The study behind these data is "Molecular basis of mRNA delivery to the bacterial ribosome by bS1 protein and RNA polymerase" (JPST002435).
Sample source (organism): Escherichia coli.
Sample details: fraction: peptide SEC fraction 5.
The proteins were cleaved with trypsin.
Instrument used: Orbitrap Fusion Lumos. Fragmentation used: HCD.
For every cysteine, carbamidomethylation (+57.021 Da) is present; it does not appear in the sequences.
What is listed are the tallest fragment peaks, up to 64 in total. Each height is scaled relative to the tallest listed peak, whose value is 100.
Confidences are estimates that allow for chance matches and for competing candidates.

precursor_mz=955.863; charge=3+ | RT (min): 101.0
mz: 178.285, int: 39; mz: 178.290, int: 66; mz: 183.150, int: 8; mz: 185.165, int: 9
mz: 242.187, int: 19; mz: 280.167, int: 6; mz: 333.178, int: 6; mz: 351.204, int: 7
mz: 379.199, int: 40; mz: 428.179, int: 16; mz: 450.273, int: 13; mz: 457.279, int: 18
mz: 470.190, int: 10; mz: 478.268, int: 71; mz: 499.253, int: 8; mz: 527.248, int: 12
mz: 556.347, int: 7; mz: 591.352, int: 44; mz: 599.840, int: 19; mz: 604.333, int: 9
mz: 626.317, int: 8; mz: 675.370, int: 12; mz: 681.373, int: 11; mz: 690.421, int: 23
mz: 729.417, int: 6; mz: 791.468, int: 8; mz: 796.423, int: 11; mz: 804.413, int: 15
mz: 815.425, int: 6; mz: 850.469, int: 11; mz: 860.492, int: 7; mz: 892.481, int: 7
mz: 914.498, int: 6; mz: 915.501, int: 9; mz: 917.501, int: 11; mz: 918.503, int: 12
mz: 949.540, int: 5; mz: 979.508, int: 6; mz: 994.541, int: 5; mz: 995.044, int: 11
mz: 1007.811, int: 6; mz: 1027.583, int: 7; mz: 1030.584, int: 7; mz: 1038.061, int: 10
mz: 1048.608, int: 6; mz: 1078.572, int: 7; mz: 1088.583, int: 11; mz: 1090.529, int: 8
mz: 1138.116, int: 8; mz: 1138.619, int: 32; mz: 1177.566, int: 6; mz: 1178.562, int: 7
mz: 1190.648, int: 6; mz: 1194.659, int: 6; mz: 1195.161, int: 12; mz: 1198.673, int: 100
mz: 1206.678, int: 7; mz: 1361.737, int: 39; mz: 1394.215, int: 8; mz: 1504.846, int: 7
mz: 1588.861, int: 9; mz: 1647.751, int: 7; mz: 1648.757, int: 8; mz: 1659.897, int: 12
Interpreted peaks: a3 = 280.167, y3 = 333.178, a4 = 351.204, b4 = 379.199, a5 = 450.273, b5 = 478.268, b6 = 591.352, y12 2+ = 599.840, y6 = 604.333, y7 = 675.370, y13 2+ = 681.373, b7 = 690.421, b8 = 791.468, y8 = 804.413, b9-H2O = 860.492, y18 2+ = 915.501, y9 = 917.501, b10-NH3 = 918.503, y20 2+ = 994.541, y20 2+ M+1 = 995.044, y10 = 1030.584, y21 2+ = 1038.061, y22 2+ = 1088.583, y23 2+ = 1138.116, y24 2+ = 1194.659, y24 2+ M+1 = 1195.161, y12 = 1198.673, b13 = 1206.678, y13 = 1361.737, b16 = 1504.846, y15 = 1588.861, y16 = 1659.897
Ranked matches: {"(pyro)-QPVAVIVTSGTAVANLYPALIEAGLTGEK": "99%"}
Theoretical neutral mass: 2864.5535 Da | Backbone bonds with an ion: 17 of 28 | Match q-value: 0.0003 | Source protein: 2-succinyl-5-enolpyruvyl-6-hydroxy-3-cyclohexene-1-carboxylate synthase (menD, Q8XDX8) | Residues: 71-99 | Species: Escherichia coli | Order taken from the database: Q1-A4, G10-T11, A12-V13, N15-L16, P18-A19, G24-T26, G27-K29